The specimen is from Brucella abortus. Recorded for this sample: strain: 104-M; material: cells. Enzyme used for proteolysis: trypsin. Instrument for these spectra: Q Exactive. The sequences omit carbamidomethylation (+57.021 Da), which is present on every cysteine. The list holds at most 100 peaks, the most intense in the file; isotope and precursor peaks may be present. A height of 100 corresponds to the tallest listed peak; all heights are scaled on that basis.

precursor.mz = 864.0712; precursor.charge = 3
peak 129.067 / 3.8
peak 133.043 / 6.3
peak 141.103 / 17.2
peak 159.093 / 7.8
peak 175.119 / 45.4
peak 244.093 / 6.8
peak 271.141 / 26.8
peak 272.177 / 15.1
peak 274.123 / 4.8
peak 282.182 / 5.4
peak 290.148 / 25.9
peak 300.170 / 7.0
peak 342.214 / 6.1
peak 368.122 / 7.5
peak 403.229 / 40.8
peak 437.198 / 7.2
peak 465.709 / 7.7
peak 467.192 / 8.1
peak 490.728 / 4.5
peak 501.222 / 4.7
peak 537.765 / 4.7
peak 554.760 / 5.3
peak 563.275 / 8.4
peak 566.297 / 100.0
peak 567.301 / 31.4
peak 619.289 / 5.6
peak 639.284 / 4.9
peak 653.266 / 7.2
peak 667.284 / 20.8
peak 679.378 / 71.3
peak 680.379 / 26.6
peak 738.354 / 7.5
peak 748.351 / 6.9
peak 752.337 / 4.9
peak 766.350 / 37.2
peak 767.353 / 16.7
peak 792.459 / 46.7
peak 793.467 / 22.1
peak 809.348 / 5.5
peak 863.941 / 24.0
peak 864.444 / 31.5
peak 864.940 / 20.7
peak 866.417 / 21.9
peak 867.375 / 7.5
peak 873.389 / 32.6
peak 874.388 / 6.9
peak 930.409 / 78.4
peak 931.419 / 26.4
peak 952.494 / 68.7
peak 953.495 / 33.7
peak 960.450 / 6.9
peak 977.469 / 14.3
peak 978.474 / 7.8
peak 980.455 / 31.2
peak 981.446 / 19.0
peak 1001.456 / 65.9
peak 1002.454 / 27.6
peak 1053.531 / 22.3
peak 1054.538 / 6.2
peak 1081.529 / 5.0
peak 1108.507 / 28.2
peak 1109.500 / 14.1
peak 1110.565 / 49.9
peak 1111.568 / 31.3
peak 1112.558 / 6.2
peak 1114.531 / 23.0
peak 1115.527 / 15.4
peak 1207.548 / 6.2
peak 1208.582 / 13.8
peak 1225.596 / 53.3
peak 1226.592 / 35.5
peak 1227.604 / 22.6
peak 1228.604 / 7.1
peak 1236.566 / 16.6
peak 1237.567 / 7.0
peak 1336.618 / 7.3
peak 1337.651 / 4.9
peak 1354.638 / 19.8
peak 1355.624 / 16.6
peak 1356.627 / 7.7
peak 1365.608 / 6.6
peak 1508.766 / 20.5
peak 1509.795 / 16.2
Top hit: IWDDHVVDQQEDGTCLLYIDR
Confidence: almost certain
Competing matches: none
Modifications: only the fixed ones
Calculated monoisotopic mass: 2589.1806 Da
Precursor mass error: +4.3 ppm
Share of listed intensity explained: 62%
Backbone bonds with an ion: 16 of 20
Source protein: 3-isopropylmalate dehydratase large subunit (leuC, Q57AZ0)
Measured neutral mass: 2589.192 Da
Explained peaks: 133.04 is immonium C(cam); 159.09 is immonium W; 175.12 is y1; 244.09 is int DQ; 272.18 is a2; 274.12 is int CL; 290.15 is y2; 300.17 is b2; 368.12 is int DDH; 403.23 is y3; 467.19 is int DDHV; 490.73 is b8^2; 554.76 is b9^2; 566.30 is y4; 567.30 is y4 isotope; 667.28 is b5; 679.38 is y5; 680.38 is y5 isotope; 738.35 is a6; 748.35 is b6-H2O; 766.35 is b6; 767.35 is b6 isotope; 792.46 is y6; 793.47 is y6 isotope; 952.49 is y7; 953.50 is y7 isotope; 980.46 is b8; 1053.53 is y8; 1054.54 is y8 isotope; 1108.51 is b9; 1110.57 is y9; 1111.57 is y9 isotope; 1208.58 is y10-NH3; 1225.60 is y10; 1226.59 is y10 isotope; 1227.60 is y10 2nd isotope; 1228.60 is y10 3rd isotope; 1236.57 is b10; 1237.57 is b10 isotope; 1336.62 is y11-H2O; 1354.64 is y11; 1365.61 is b11